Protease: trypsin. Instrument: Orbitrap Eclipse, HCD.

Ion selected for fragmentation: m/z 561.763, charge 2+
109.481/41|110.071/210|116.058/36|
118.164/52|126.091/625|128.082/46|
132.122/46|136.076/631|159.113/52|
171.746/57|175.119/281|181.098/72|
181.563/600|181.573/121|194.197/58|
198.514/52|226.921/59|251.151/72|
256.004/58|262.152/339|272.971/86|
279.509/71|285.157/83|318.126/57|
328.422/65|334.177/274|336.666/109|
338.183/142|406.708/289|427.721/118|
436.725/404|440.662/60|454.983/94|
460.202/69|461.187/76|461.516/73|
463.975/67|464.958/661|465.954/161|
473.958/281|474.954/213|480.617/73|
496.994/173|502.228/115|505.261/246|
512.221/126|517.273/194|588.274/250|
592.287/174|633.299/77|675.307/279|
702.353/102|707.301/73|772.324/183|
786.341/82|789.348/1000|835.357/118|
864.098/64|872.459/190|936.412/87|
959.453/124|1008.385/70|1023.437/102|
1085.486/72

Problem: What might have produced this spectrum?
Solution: YK[Acetyl]NSPNDSR - near certain, 99%

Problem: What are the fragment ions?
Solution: 175.119 -> y1, 262.152 -> y2, 588.274 -> y5, 675.307 -> y6, 789.348 -> y7, 959.453 -> y8, 334.177 -> b2, 772.324 -> y7-NH3, 126.091 -> imm. K(ac)-NH3, 136.076 -> imm. Y